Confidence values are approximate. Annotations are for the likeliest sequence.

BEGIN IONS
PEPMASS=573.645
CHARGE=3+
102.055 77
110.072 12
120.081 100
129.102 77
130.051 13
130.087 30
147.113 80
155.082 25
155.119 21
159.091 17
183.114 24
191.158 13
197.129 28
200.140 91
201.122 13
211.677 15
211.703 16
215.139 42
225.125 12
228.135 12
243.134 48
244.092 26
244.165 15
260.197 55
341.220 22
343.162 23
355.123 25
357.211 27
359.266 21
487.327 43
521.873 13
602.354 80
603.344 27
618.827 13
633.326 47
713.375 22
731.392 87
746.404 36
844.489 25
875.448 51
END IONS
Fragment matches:
| m/z | ion |
|---|---|
| 147.113 | y(1) |
| 260.197 | y(2) |
| 359.266 | y(3) |
| 487.327 | y(5) |
| 244.165 | y(5)²⁺ |
| 602.354 | y(6) |
| 731.392 | y(7) |
| 844.489 | y(8) |
| 357.211 | b(3) |
| 633.326 | b(5) |
| 746.404 | b(6) |
| 875.448 | b(7) |
| 129.102 | y(1)-H2O |
| 130.087 | y(1)-NH3 |
| 713.375 | y(7)-H2O |
| 215.139 | EL-CO internal |
| 225.125 | EL-H2O internal |
| 228.135 | GAV internal |
| 243.134 | EL internal |
| 244.092 | N(deam)GA internal |
| 341.220 | GAVL internal |
| 343.162 | N(deam)GAV internal |
| 102.055 | imm(E) |
| 120.081 | imm(F) |
Plausible peptides: {"KDLFELELEN(deam)GAVLK": "99%"}
Modifications: deamidation on N10
Elemental formula: C78H127N17O26
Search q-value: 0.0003
Protein: NADH dehydrogenase (ahpF, P42974)
Order not fixed by the main ion series: K1-L3, F4-E5, G11-A12

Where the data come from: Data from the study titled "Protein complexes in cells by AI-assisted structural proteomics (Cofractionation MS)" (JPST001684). Sample organism: Bacillus subtilis subsp. subtilis str. 168. The sample: strain: 168. The digest was prepared with trypsin. Analysis was carried out on Q Exactive.